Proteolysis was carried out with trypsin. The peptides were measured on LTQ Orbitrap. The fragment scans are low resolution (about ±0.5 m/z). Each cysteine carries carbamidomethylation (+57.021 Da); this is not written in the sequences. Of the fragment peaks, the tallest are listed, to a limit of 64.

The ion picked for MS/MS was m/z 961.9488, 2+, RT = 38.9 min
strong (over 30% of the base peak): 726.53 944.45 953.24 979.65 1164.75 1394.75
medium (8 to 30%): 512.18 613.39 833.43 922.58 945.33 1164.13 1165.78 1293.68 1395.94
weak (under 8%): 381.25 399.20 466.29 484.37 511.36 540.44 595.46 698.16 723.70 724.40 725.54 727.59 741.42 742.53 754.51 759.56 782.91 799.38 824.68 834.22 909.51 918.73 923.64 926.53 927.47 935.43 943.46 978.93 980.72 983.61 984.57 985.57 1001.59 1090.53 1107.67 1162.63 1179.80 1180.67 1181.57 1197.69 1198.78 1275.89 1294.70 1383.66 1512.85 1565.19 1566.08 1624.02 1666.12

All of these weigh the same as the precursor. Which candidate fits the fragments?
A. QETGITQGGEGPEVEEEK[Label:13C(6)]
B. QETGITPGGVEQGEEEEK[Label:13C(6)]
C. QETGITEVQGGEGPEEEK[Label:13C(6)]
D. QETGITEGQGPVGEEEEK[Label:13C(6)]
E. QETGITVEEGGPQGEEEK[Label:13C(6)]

Option D.

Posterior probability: 0.99
Ions assigned: 540.44 is y4 | 726.53 is y6 | 922.58 is y8 | 979.65 is y9 | 1107.67 is y10 | 1164.75 is y11 | 1293.68 is y12 | 1394.75 is y13 | 698.16 is y13²⁺ | 754.51 is y14²⁺ | 833.43 is y16²⁺ | 759.56 is b7 | 944.45 is b9 | 1001.59 is b10 | 1197.69 is b12 | 1383.66 is b14 | 1512.85 is b15 | 1090.53 is y10-NH3 | 399.20 is b4-NH3 | 511.36 is b5-H2O | 512.18 is b5-NH3 | 613.39 is b6-NH3 | 741.42 is b7-H2O | 799.38 is b8-NH3 | 926.53 is b9-H2O | 983.61 is b10-H2O | 984.57 is b10-NH3 | 1179.80 is b12-H2O | 1180.67 is b12-NH3 | 953.24 is precursor-H2O²⁺ | 727.59 is y6 iso1 | 923.64 is y8 iso1 | 945.33 is b9 iso1 | 980.72 is y9 iso1 | 985.57 is b10-NH3 iso1 | 1165.78 is y11 iso1 | 1181.57 is b12-NH3 iso1 | 1198.78 is b12 iso1 | 1294.70 is y12 iso1 | 1395.94 is y13 iso1